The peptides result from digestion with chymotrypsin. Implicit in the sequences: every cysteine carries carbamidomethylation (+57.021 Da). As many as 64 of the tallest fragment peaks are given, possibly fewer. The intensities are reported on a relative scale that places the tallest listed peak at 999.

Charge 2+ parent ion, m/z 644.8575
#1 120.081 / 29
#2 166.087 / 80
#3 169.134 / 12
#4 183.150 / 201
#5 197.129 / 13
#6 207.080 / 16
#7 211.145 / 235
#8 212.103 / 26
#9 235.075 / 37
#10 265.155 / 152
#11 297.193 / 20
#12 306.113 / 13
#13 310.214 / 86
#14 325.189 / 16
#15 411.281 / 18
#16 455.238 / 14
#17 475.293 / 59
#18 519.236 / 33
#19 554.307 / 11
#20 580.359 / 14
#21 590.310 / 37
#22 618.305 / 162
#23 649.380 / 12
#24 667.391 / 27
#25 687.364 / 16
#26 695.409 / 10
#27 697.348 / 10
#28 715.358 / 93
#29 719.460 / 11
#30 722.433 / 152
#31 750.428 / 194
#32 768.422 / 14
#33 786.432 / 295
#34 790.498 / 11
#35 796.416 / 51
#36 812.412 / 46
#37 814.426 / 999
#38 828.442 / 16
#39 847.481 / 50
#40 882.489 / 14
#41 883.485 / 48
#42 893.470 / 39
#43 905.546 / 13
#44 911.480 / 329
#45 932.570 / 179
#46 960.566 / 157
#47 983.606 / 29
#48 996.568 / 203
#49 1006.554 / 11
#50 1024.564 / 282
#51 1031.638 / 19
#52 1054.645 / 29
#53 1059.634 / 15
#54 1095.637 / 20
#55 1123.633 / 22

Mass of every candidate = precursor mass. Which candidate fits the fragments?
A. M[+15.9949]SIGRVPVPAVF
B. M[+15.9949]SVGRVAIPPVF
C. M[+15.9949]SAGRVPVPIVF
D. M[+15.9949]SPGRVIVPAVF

The answer is C, M[+15.9949]SAGRVPVPIVF. Ion matches (b and y): 6 for A, 6 for B, 14 for C and 6 for D.

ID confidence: very high
Annotation:
imm F	120.081
y1	166.087
int. VP-28	169.134
int. PI-28	183.150
int. VP	197.129
a2	207.080
int. PI	211.145
b2	235.075
y2	265.155
b3	306.113
int. VPI	310.214
b5-64	455.238
y4	475.293
b5	519.236
b6-64	554.307
a6	590.310
b6	618.305
a7	687.364
b7-18	697.348
b7	715.358
b8-64	750.428
a8	786.432
b8-18	796.416
b8	814.426
b9-64	847.481
a9	883.485
b9-18	893.470
b9	911.480
b10-64	960.566
y9	983.606
a10	996.568
b10-18	1006.554
b10	1024.564
y10	1054.645
b11-64	1059.634
a11	1095.637
b11	1123.633